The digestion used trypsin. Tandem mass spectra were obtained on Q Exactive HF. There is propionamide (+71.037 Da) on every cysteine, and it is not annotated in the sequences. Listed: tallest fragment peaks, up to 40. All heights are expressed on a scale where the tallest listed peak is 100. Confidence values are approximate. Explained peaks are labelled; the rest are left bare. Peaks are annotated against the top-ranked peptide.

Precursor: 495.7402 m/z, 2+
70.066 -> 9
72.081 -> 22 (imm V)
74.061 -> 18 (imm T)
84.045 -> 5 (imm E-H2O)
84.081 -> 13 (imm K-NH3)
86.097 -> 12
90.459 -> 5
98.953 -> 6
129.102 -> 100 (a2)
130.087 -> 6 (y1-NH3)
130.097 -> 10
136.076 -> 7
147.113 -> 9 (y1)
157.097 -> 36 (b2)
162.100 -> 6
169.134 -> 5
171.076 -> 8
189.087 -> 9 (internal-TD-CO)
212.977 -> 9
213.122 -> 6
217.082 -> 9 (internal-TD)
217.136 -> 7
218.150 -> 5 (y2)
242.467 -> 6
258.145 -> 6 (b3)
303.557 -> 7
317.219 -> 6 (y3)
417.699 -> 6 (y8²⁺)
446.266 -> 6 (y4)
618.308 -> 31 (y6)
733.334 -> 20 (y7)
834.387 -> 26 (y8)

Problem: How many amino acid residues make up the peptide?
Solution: It contains 10 residues.

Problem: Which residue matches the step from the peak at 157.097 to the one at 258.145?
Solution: Observed 101.048, residue mass 101.048, matched to threonine (T).

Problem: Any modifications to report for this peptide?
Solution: No, nothing to report.

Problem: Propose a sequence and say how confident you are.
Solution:
- GVTDGDEVAK, 99%

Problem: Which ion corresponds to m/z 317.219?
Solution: At m/z 317.219: y3, corresponding to the last 3 residues (VAK), charge 1+.

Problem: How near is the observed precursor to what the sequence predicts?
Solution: The m/z calculates to 495.7406, so the error is -0.7 ppm.

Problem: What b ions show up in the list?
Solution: b2 and b3.

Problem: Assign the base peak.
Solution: You are looking at a2 at m/z 129.102, which corresponds to the first 2 residues (GV), charge 1+, minus CO.